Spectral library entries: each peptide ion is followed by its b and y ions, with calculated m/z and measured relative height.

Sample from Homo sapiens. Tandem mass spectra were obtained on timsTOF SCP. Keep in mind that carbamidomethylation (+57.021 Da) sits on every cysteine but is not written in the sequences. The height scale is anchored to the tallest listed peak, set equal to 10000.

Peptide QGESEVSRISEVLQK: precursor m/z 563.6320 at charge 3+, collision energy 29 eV
275.171=2461 = y2
315.130=2461 = b3
352.203=2051 = y6(2+)
388.255=3154 = y3
486.795=10000 = y8(2+)
487.324=4038 = y4
530.311=5205 = y9(2+)
579.846=4448 = y10(2+)
601.786=4417 = b11(2+)
616.366=1483 = y5
644.367=4070 = y11(2+)
687.883=2524 = y12(2+)
703.398=2617 = y6
752.404=3345 = y13(2+)
780.915=3218 = y14(2+)
816.483=284 = y7

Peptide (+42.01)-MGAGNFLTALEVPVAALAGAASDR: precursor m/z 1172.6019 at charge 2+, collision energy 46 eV
473.181=5518 = b5
733.334=10000 = b7
760.395=5000 = y8
831.432=5391 = y9
902.469=2598 = y10
1001.537=4871 = y11

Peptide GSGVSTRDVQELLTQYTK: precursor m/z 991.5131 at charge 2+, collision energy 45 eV
248.160=8789 = y2
411.224=9497 = y3
539.282=10000 = y4
640.330=7979 = y5
760.358=5962 = b8
1123.599=6465 = y9

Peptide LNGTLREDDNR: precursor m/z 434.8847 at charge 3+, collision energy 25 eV
228.134=2583 = b2
289.162=6348 = y2
402.683=2739 = y6(2+)
404.189=2094 = y3
459.225=2896 = y7(2+)
509.749=3608 = y8(2+)
519.216=2783 = y4
538.260=8218 = y9(2+)
564.768=1871 = b10(2+)
595.281=10000 = y10(2+)
648.258=2627 = y5
655.389=1225 = b6
899.458=1069 = b8

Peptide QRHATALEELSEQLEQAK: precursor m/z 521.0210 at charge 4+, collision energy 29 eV
333.178=8911 = b6(2+)
454.241=652 = b8(2+)
475.251=6958 = y4
518.762=8188 = b9(2+)
575.304=10000 = b10(2+)
588.335=3984 = y5
618.820=1884 = b11(2+)
665.348=7534 = b6
845.436=4856 = y7
932.468=3188 = y8

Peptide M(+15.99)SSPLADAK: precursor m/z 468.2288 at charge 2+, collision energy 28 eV
404.214=4609 = y4
517.298=3740 = y5
614.351=10000 = y6
701.383=7129 = y7
788.415=8262 = y8

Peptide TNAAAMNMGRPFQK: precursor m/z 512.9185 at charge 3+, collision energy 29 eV
287.135=3523 = b3
358.172=2849 = b4
366.711=4456 = y6(2+)
429.209=2332 = b5
432.231=6943 = y7(2+)
489.253=4507 = y8(2+)
519.293=4663 = y4
554.773=10000 = y9(2+)
590.292=4248 = y10(2+)
625.810=7100 = y11(2+)
661.329=6011 = y12(2+)
675.394=3005 = y5
732.415=1399 = y6
863.456=4197 = y7
977.499=3108 = y8

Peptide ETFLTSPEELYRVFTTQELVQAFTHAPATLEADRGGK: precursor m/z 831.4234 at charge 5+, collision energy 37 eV
592.298=5059 = b5
679.330=10000 = b6
732.363=8965 = y7
821.421=9653 = y16(2+)
885.450=9653 = y17(2+)
934.984=8853 = y18(2+)

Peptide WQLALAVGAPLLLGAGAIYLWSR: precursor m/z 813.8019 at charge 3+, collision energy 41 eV
262.151=10000 = y2
315.145=8488 = b2
448.230=6907 = y3
499.266=3743 = b4
561.314=4462 = y4
612.350=6260 = b5
683.388=5252 = b6
724.378=9135 = y5
765.446=5324 = y14(2+)
782.456=6833 = b7
837.462=3093 = y6
839.477=3167 = b8
908.499=3454 = y7
910.515=7915 = b9
965.520=2950 = y8
1036.557=3239 = y9
1093.579=9284 = y10
1120.651=2086 = b11
1233.735=3021 = b12

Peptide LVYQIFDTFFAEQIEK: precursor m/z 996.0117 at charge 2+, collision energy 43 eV
504.282=5850 = b4
517.298=5254 = y4
617.366=10000 = b5
646.341=4915 = y5
980.509=4832 = b8
1011.515=6611 = y8
1127.577=7964 = b9
1227.589=4832 = y10

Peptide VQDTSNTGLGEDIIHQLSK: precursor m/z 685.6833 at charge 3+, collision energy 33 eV
228.134=5962 = b2
343.161=5200 = b3
347.229=3005 = y3
363.219=4709 = y6(2+)
419.761=3049 = y7(2+)
444.209=5112 = b4
475.287=2466 = y4
477.274=5518 = y8(2+)
531.241=493 = b5
570.306=3499 = y10(2+)
612.346=3542 = y5
626.848=3093 = y11(2+)
645.284=2288 = b6
655.359=9956 = y12(2+)
705.883=6235 = y13(2+)
725.430=4485 = y6
746.332=1929 = b7
762.904=10000 = y14(2+)
803.353=3677 = b8
806.420=7666 = y15(2+)
838.515=3857 = y7
856.944=9644 = y16(2+)
914.458=6323 = y17(2+)
916.437=897 = b9
953.541=3274 = y8
954.969=4844 = b18(2+)
978.487=7041 = y18(2+)
1139.605=1031 = y10
1309.711=2018 = y12
1410.759=4080 = y13

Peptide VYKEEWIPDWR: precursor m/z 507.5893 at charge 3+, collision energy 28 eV
287.143=3726 = y4(2+)
361.198=9868 = y2
391.234=1544 = b3
418.203=1846 = b6(2+)
476.225=6074 = y3
520.277=4563 = b4
573.278=10000 = y4
629.814=2986 = y9(2+)
649.319=3657 = b5
686.362=2080 = y5
835.398=2583 = b6
872.441=3188 = y6
948.483=4128 = b7
1001.484=1846 = y7
1130.526=1644 = y8

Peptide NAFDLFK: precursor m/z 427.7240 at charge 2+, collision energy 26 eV
294.181=6938 = y2
333.156=4438 = b3
407.265=3535 = y3
522.292=10000 = y4
669.361=4438 = y5
740.398=2585 = y6

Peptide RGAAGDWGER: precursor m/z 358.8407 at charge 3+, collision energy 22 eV
285.167=4480 = b3
356.204=10000 = b4
361.183=6938 = y3
413.226=5845 = b5
528.253=7598 = b6
547.262=6665 = y4